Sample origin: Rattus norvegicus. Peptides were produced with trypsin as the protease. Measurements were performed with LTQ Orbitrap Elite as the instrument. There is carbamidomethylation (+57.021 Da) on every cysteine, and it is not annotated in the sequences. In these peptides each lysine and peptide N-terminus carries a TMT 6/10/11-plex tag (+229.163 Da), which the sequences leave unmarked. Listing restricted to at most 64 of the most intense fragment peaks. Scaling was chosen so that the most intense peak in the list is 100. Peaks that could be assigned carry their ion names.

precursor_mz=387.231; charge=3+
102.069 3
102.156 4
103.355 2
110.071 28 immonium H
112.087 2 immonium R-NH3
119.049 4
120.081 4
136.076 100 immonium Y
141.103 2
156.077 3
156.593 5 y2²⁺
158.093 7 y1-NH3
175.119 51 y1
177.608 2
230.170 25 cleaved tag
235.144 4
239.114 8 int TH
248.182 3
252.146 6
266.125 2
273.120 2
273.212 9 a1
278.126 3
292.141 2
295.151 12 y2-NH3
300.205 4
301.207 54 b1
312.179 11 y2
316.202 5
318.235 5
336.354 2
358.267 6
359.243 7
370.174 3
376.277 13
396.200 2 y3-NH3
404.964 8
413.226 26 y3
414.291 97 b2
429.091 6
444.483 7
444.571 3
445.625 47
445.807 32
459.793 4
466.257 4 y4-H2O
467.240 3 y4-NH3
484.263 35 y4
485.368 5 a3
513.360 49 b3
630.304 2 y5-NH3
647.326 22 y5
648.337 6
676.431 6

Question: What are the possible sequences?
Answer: AIVYATHR
Probability: 99%

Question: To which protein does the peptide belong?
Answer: Proteasome subunit beta type-8 (Psmb8, P28064), residues 231 to 238.